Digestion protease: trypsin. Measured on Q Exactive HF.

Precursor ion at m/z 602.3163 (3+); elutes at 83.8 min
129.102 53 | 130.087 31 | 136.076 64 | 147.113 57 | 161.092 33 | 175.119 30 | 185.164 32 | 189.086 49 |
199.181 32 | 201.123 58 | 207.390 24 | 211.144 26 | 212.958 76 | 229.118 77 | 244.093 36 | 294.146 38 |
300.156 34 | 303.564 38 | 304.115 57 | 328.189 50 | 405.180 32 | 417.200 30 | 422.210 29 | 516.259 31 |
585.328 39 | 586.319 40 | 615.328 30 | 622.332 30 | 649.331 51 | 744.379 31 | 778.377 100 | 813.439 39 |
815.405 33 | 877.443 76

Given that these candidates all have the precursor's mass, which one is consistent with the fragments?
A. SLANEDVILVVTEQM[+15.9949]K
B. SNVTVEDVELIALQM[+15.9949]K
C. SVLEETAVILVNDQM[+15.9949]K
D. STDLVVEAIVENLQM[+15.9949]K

Best fit: D
Count of matched b and y ions: 4 for A, 3 for B, 3 for C and 13 for D.

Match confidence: 0.99
Labelled peaks:
* 147.113 = y1
* 294.146 = y2
* 422.210 = y3
* 649.331 = y5
* 778.377 = y6
* 877.443 = y7
* 189.086 = b2
* 304.115 = b3
* 417.200 = b4
* 516.259 = b5
* 615.328 = b6
* 744.379 = b7
* 815.405 = b8
* 129.102 = y1-H2O
* 130.087 = y1-NH3
* 405.180 = y3-NH3
* 813.439 = y7-CH4SO
* 161.092 = a2
* 201.123 = int(DL-CO)
* 229.118 = int(DL)
* 244.093 = int(EN)
* 300.156 = int(VEA)